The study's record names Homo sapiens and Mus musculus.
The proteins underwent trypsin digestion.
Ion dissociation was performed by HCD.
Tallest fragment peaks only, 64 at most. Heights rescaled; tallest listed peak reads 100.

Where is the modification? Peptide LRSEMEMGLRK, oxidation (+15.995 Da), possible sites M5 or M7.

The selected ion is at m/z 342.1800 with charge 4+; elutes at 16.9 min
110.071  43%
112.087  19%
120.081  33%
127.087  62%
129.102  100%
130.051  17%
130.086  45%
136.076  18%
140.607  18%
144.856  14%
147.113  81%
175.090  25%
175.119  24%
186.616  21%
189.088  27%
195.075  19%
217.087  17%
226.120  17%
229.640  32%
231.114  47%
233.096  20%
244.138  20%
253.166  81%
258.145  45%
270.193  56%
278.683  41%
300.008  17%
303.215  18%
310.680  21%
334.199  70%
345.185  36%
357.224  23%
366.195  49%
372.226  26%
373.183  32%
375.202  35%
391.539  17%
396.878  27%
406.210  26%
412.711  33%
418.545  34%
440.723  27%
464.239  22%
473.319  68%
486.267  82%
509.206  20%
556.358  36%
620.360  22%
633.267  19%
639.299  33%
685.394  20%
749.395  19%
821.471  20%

The modification resides on M7; written in full, LRSEMEM(ox)GLRK. With the modification on M7 there is a fit to y5(2+) at 310.680, y6(2+) at 375.202 and y5 at 620.360; with it on M5 there is not.

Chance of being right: 0.99
Peak assignments:
  147.113 y1
  303.215 y2
  473.319 y4
  620.360 y5
  310.680 y5(2+)
  749.395 y6
  375.202 y6(2+)
  440.723 y7(2+)
  270.193 b2
  357.224 b3
  486.267 b4
  129.102 y1-18
  130.086 y1-17
  556.358 y5-64
  278.683 y5-64(2+)
  685.394 y6-64
  366.195 y6-18(2+)
  253.166 b2-17
  127.087 b2-17(2+)
  373.183 internal RSE
  112.087 Imm-R-17